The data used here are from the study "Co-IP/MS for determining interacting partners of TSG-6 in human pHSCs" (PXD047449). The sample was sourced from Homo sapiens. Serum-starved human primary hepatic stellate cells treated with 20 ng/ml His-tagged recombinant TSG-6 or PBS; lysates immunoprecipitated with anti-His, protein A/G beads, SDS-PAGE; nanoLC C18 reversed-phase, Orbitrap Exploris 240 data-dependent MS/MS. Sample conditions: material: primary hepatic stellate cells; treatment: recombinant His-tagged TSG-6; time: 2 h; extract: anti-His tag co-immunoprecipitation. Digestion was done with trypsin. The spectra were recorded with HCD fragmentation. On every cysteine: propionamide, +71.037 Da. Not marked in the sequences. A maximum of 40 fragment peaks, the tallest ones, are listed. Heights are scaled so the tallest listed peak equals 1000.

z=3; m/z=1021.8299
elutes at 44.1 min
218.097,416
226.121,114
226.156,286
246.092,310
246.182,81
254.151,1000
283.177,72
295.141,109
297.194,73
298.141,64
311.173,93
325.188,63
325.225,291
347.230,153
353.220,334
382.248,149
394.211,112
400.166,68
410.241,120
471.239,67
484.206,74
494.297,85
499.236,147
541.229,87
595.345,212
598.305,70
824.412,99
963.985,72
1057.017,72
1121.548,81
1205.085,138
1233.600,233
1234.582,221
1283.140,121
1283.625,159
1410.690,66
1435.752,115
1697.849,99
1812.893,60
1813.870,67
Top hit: CAPGVVGPAEADIDFDIIRNDNDTFTVK (fairly confident, 90%)
Monoisotopic mass: 3062.4655 Da
Share of listed intensity explained: 68%
Backbone bonds with an ion: 13 of 27
From protein: Filamin-A (FLNA, P21333)
Position in protein: 810-837
Species: Homo sapiens
Stretches of unproven order: C1-A2, P3-G4, P8-I13, F15-D16, I17-D21, N22-D23, V27-K28
Fragment assignments: 218.097 [a2]; 226.121 [internal APG]; 246.092 [b2]; 246.182 [y2]; 254.151 [internal PGV]; 298.141 [internal PAE]; 325.188 [internal APGV]; 347.230 [y3]; 353.220 [internal PGVV]; 400.166 [b4]; 410.241 [internal PGVVG]; 471.239 [a5]; 484.206 [internal PAEAD]; 494.297 [y4]; 499.236 [b5]; 595.345 [y5]; 598.305 [b6]; 824.412 [y7]; 1205.085 [y21(2+)]; 1233.600 [y22(2+)]; 1283.140 [y23(2+)]; 1435.752 [y12]; 1697.849 [y14]; 1812.893 [y15]